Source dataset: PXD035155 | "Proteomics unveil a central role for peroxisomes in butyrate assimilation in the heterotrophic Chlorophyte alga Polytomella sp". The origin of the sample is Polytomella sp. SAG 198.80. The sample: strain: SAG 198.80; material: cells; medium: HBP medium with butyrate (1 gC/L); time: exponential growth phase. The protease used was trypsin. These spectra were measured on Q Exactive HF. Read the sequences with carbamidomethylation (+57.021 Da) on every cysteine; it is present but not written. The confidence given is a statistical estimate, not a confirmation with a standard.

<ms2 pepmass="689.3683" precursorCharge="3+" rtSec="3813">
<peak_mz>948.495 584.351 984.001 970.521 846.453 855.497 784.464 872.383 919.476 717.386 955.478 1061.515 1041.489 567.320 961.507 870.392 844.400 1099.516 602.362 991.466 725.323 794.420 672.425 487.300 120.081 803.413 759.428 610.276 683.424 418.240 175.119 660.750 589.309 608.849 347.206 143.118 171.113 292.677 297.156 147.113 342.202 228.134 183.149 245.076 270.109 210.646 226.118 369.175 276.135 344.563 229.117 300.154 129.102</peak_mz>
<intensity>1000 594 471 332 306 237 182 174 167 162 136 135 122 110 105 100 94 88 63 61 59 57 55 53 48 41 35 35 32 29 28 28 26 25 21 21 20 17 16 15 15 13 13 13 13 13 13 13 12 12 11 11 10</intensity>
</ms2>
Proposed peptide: VAGFSSLDALIDATVPQAIR + a sodium ion in place of a proton (+21.982 Da) (site open)
Probability: 0.90
From protein: Glycine cleavage system P-protein N-terminal domain-containing protein (PPAR00522_LOCUS19934, A0A7S0VS26)
Protein positions: 123-142
Measured neutral mass: 2065.083 Da
Peak identities: {"175.119": "y1", "487.300": "y4", "584.351": "y5", "292.677": "y5^2", "683.424": "y6", "784.464": "y7", "855.497": "y8", "970.521": "y9", "759.428": "y14^2", "846.453": "y16^2", "948.495": "y18^2", "984.001": "y19^2", "171.113": "b2", "228.134": "b3", "870.392": "b9", "567.320": "y5-NH3", "794.420": "y15-NH3^2", "143.118": "a2", "226.118": "internal-PQ", "229.117": "internal-ID", "276.135": "internal-AGF", "297.156": "internal-PQA", "300.154": "internal-IDA", "342.202": "internal-LID", "120.081": "immonium F"}